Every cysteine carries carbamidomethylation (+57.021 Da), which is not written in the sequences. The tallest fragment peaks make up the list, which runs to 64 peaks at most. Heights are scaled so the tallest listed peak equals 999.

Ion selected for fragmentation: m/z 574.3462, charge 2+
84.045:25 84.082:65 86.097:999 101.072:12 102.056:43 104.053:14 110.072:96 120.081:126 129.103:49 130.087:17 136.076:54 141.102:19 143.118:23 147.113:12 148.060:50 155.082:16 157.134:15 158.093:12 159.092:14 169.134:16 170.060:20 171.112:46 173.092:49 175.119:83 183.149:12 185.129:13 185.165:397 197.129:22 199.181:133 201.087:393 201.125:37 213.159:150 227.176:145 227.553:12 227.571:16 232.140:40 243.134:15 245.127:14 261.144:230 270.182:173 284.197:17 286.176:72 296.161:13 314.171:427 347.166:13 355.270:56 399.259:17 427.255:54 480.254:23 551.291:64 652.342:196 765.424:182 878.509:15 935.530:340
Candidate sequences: {"LVGLLTAAFSR": "99%"}
Monoisotopic mass: 1146.6761 Da
Precursor mass error: +1.5 ppm
Matched intensity: 64%
Backbone bonds with an ion: 7 of 10
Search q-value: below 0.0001
Protein match: Peptidase, S1C (Protease Do) subfamily (MXAN_0296, Q1DFJ7)
Organism: Myxococcus xanthus
Stretches of unproven order: L1-V2, A8-S10
Peak assignments:
86.097: immonium L/I
120.081: immonium F
143.118: int. GL-CO
155.082: int. TA-H2O
158.093: y1-NH3
171.112: int. GL
173.092: int. TA
175.119: y1
185.165: a2
199.181: int. LL-CO
213.159: b2
227.176: int. LL
245.127: y2-NH3
270.182: b3
284.197: int. GLL
286.176: int. LTA
399.259: int. LLTA
480.254: y4
551.291: y5
652.342: y6
765.424: y7
878.509: y8
935.530: y9

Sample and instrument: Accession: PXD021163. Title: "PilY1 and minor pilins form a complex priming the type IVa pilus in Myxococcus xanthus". The material is from Myxococcus xanthus DK 1622. Experimental condition: strain: DK1622 derivative. Protease: trypsin. Acquired on Q Exactive.